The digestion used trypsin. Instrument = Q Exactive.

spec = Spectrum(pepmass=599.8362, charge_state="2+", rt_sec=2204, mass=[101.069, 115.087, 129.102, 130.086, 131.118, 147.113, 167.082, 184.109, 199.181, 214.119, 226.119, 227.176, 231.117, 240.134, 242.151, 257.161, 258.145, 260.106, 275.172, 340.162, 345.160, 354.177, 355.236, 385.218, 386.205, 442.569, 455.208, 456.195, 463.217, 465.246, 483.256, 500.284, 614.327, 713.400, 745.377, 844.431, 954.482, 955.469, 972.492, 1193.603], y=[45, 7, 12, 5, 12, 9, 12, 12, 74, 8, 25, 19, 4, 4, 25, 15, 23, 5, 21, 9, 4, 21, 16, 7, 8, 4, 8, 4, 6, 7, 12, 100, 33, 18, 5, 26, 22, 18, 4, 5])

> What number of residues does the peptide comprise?
It contains 10 residues.

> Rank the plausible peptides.
ILQMVNPQQK
Conf.: very high, 99%
Other contenders: none close

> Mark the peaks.
129.102 (y1-H2O), 130.086 (y1-NH3), 147.113 (y1), 199.181 (a2), 214.119 (VN internal), 226.119 (PQ internal), 227.176 (b2), 231.117 (MV internal), 242.151 (LQ internal), 257.161 (y2-H2O), 258.145 (y2-NH3), 260.106 (QM internal), 275.172 (y2), 340.162 (NPQ internal), 345.160 (MVN internal), 354.177 (PQQ internal), 355.236 (b3), 385.218 (y3-H2O), 386.205 (y3-NH3), 483.256 (y4-NH3), 500.284 (y4), 614.327 (y5), 713.400 (y6), 844.431 (y7), 955.469 (y8-NH3), 972.492 (y8)

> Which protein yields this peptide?
inorganic diphosphatase (TPHV1_510063, A0A0B7H255, Treponema phagedenis), residues 137 to 146 (other genes whose proteins hold it: 1).

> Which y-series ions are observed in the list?
y1, y2, y4, y5, y6, y7 and y8.